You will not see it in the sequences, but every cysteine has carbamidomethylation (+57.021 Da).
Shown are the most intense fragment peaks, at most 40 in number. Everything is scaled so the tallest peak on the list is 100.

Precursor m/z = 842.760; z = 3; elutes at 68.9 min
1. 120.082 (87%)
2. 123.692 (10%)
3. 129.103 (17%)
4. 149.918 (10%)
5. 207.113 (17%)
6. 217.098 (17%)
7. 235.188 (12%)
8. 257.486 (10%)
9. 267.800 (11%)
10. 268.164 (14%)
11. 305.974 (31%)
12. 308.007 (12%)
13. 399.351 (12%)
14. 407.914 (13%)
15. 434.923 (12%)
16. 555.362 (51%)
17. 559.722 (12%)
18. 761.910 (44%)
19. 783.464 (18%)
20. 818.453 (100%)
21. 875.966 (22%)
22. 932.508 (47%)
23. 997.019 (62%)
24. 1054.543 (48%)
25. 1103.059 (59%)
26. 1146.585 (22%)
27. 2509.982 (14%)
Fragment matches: {"y5": 555.362, "y7": 783.464, "y13++": 761.910, "y14++": 818.453, "y15++": 875.966, "y16++": 932.508, "y17++": 997.019, "y18++": 1054.543, "y19++": 1103.059, "y20++": 1146.585, "b2-H2O": 217.098, "a2": 207.113, "immonium F": 120.082}
What it could be: {"FSSPDEIDLPRELEDEVPILGR": "90%"}
Modified residues: none
Cleavages seen: 10 of 21
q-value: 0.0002
Organism: Homo sapiens
Stretches of unproven order: F1-S2, P10-D15, E16-V17, P18-R22

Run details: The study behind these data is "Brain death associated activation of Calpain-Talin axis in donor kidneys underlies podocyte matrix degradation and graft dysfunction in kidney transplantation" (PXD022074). The sample material stems from Homo sapiens. The sample: run type: fraction series; material: kidney cortex biopsy, pooled; fraction: gel slice 04. The protease used was trypsin. Acquisition instrument: Q Exactive HF.